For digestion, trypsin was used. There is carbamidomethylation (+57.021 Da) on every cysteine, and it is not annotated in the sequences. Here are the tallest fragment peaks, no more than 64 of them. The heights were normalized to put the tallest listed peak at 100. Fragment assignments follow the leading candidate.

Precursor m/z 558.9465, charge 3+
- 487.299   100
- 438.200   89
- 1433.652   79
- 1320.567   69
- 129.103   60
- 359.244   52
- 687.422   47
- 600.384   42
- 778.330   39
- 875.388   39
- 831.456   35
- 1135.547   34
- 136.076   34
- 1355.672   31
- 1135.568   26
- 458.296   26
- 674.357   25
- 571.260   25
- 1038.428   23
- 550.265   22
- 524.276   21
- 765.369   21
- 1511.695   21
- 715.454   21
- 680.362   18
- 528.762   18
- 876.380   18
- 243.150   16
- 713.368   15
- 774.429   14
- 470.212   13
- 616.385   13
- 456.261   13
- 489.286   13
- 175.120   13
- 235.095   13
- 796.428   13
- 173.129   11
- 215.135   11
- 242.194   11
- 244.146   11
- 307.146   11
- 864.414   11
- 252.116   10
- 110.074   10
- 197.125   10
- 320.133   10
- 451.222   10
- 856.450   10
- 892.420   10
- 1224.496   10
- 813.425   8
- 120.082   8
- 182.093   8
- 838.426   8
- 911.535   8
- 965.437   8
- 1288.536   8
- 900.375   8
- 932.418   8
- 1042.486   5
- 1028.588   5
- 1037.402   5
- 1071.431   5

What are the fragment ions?
1433.652 -> y11; 1320.567 -> y10; 129.103 -> y1-H2O; 136.076 -> immonium Y; 571.260 -> y4; 1511.695 -> b12-NH3; 470.212 -> y3; 242.194 -> b2; 307.146 -> y2; 900.375 -> y7

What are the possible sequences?
LKLPWHEAETYCK - 99%

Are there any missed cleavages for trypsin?
missed=1; after K2.